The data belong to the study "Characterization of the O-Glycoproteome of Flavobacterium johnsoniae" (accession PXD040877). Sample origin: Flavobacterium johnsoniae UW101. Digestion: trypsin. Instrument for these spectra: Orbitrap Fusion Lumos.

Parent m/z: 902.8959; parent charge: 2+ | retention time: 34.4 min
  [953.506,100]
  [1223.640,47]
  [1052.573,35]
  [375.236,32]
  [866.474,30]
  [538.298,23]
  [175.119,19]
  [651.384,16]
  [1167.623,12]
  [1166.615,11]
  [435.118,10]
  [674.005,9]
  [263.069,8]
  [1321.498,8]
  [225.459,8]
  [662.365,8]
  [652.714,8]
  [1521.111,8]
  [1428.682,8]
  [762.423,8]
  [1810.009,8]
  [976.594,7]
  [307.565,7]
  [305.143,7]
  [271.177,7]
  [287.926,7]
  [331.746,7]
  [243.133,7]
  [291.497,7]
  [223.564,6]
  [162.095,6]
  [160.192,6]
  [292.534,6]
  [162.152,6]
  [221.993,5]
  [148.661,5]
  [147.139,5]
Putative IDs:
1. M(ox)DDGM(ox)GNVSSQLYSLR, 0.99
PTMs: oxidation on M1 and oxidation on M5 | Elemental formula: C72H117N21O29S2 | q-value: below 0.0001 | Organism: Flavobacterium johnsoniae | Precursor neutral mass: 1803.777 Da
Fragment ions: 175.119 y1 | 375.236 y3 | 538.298 y4 | 651.384 y5 | 866.474 y7 | 953.506 y8 | 1052.573 y9 | 1166.615 y10 | 1223.640 y11 | 263.069 b2 | 435.118 b4 | 271.177 y2-NH3 | 1167.623 y10 13C